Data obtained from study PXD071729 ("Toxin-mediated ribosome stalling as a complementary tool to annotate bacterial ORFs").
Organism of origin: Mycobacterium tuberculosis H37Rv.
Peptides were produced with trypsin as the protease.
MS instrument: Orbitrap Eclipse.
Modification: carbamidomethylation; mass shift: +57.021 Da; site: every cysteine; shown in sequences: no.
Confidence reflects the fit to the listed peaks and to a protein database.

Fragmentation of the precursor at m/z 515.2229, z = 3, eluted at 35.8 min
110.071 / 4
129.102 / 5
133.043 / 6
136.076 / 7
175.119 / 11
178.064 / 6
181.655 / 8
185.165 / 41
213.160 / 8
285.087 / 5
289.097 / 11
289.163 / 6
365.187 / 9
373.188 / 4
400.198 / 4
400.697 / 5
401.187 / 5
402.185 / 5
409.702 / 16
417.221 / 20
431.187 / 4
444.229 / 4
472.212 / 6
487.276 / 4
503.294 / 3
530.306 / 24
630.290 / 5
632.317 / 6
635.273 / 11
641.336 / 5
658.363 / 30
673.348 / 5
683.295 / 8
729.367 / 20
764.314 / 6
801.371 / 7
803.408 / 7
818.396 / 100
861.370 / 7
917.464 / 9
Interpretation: GGSHLCAPEYCHR
Confidence: 0.90
PTMs: only the fixed ones | Molecular formula: C63H94N22O20S2 | Error: +0.8 ppm | Explained intensity: 15% | Bonds covered: 5 of 12 | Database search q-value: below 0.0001 | From protein: Formylglycine-generating enzyme (Rv0712, I6Y8I5) | Location: 258-270 | Precursor neutral mass: 1542.647 Da | Stretches of unproven order: G1-A7, C11-H12
Ions assigned: 175.12: y1; 635.27: y4; 683.30: b7; 861.37: y6; 136.08: imm. Y; 764.31: y5; 472.21: y3; 133.04: imm. C(cam); 110.07: imm. H; 431.19: y6++
Likely interfering peptide: LVCQIQNR, charge 2, m/z 515.78; its peaks: 213.16: b2; 289.16: y2; 373.19: b3; 417.22: y3; 530.31: y4; 658.36: y5; 818.40: y6; 917.46: y7